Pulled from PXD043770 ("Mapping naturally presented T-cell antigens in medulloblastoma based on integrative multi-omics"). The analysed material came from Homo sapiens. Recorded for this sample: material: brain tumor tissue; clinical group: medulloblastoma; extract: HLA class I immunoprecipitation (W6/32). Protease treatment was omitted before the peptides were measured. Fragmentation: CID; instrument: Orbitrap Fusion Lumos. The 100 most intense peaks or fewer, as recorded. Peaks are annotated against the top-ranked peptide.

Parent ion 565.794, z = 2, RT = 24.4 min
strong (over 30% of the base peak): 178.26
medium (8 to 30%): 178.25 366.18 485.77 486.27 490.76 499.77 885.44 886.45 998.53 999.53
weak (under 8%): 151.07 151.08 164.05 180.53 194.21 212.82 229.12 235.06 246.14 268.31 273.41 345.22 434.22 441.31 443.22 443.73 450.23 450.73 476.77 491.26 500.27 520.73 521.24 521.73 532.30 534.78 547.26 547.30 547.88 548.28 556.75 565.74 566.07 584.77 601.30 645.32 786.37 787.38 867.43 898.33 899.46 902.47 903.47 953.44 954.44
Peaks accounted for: [(229.12, "b2"), (246.14, "y2"), (345.22, "y3"), (434.22, "b8-H2O++"), (443.22, "b8++"), (443.73, "b8++ iso1"), (490.76, "b9-H2O++"), (491.26, "b9-H2O++ iso1"), (499.77, "b9++"), (500.27, "b9++ iso1"), (601.30, "b5"), (645.32, "y6"), (786.37, "b7"), (787.38, "b7 iso1"), (867.43, "b8-H2O"), (885.44, "b8"), (886.45, "b8 iso1"), (902.47, "y8"), (903.47, "y8 iso1"), (998.53, "b9"), (999.53, "b9 iso1")]
Best hit: VETRDGQVIN - 0.99
Mods: none; Chemical formula: C46H79N15O18; Matched intensity: 42%; Bond coverage: 6 of 9; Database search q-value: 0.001; Protein match: Vimentin (VIM, P08670); Residues: 447-456; Order not shown by the fragments: V1-E2, T3-R4, G6-Q7